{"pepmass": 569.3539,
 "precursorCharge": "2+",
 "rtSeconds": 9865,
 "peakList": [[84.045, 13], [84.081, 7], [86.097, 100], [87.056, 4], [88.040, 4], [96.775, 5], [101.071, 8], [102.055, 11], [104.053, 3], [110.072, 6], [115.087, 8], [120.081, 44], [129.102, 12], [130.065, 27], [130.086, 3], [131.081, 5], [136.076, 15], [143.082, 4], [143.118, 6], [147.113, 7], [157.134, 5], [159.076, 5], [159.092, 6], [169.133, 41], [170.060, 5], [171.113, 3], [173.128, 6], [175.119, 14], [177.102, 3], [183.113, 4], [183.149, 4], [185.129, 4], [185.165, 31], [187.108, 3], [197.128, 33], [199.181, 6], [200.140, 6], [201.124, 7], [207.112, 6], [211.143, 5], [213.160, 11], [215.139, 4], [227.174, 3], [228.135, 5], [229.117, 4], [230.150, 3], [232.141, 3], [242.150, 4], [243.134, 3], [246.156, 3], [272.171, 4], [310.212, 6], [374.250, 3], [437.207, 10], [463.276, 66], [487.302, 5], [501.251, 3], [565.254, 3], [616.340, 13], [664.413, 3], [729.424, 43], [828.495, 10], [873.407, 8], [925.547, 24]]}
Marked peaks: 84.045 (Imm-E-H2O), 86.097 (Imm-L/I), 101.071 (Imm-Q), 102.055 (Imm-E), 157.134 (internal IA-CO), 169.133 (internal VP-CO), 175.119 (y1+), 185.129 (internal IA), 185.165 (a2+), 197.128 (internal VP), 213.160 (b2+), 215.139 (internal LE-CO), 242.150 (internal QI), 243.134 (internal LE), 246.156 (y2+), 310.212 (b3+), 463.276 (y8++), 487.302 (y4+), 616.340 (y5+), 729.424 (y6+), 828.495 (y7+), 925.547 (y8+)
Best match: LVPVLEQIAR (0.99)
Mods: none
Calculated monoisotopic mass: 1136.6917 Da
Precursor mass error: +1.3 ppm
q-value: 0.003

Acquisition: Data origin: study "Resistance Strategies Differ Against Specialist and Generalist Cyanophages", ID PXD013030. Recorded for this sample: organism: Synechococcus; treatment: cyanophage infection. Digestion of the proteins employed trypsin. Fragmentation by HCD; spectra measured on Q Exactive.